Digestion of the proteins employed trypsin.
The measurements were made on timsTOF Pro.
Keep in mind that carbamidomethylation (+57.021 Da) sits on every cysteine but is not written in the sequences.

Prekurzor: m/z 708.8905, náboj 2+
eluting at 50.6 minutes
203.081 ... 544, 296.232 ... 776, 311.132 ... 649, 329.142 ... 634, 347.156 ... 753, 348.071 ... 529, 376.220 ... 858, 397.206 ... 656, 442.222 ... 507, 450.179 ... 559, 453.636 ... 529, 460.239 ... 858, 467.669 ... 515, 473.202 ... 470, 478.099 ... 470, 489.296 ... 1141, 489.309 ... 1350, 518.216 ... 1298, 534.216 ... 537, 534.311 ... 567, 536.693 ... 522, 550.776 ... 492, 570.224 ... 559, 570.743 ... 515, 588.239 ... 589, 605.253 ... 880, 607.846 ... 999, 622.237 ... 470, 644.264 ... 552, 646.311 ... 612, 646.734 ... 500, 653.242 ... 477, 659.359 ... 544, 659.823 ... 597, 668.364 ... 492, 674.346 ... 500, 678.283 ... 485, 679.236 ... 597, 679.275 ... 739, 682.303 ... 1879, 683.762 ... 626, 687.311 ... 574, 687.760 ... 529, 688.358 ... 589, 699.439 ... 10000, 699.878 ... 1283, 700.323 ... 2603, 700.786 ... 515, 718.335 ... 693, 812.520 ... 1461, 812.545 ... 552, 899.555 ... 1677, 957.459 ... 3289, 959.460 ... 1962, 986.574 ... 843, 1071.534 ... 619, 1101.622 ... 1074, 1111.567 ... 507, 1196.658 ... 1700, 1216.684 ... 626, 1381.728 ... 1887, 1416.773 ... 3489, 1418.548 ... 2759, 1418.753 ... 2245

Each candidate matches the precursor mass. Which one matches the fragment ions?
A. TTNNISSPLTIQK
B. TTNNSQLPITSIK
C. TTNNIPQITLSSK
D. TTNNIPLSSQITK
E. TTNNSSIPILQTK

The answer is E. Totals of matched b and y ions: 5 for A, 4 for B, 2 for C, 3 for D and 10 for E.

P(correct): 99%
Labelled peaks: 376.220 is y3; 489.309 is y4; 518.216 is b5; 605.253 is b6; 607.846 is y11 2+; 699.439 is y6; 699.878 is parent-H2O 2+; 700.323 is b7-H2O; 718.335 is b7; 812.520 is y7; 899.555 is y8; 986.574 is y9; 1196.658 is y11-H2O; 1416.773 is parent